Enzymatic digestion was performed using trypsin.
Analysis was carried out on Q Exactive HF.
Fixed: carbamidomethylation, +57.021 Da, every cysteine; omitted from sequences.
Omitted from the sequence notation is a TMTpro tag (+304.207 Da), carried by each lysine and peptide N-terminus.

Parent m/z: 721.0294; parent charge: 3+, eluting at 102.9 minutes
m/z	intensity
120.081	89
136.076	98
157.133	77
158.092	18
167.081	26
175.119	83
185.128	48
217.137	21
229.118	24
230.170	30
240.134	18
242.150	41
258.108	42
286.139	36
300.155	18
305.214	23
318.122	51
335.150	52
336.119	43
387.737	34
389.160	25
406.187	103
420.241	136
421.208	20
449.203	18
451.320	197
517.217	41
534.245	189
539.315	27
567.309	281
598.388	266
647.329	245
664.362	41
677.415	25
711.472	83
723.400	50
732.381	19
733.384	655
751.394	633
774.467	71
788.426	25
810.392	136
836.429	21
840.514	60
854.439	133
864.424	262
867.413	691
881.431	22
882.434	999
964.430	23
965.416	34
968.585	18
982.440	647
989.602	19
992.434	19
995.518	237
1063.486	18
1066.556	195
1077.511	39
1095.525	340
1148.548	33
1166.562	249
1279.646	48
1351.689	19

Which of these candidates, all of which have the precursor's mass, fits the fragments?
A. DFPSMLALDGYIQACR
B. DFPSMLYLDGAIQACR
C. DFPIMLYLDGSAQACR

Answer: A

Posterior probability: 99%
Matched peaks:
120.081,F immonium
136.076,Y immonium
157.133,int LA-CO
158.092,y1-NH3
175.119,y1
185.128,int LA
229.118,int LD
242.150,int IQ
286.139,int LDG
300.155,int ALD
305.214,intact tag
318.122,y2-NH3
335.150,y2
336.119,int DGY
389.160,y3-NH3
406.187,y3
420.241,b1
449.203,int LDGY
517.217,y4-NH3
534.245,y4
539.315,a2
567.309,b2
647.329,y5
664.362,b3
723.400,a4
733.384,b4-H2O
751.394,b4
810.392,y6
854.439,a5
864.424,b5-H2O
867.413,y7
882.434,b5
964.430,y8-H2O
965.416,y8-NH3
982.440,y8
995.518,b6
1066.556,b7
1077.511,y9-H2O
1095.525,y9
1148.548,y10-H2O
1166.562,y10
1279.646,y11
1351.689,b10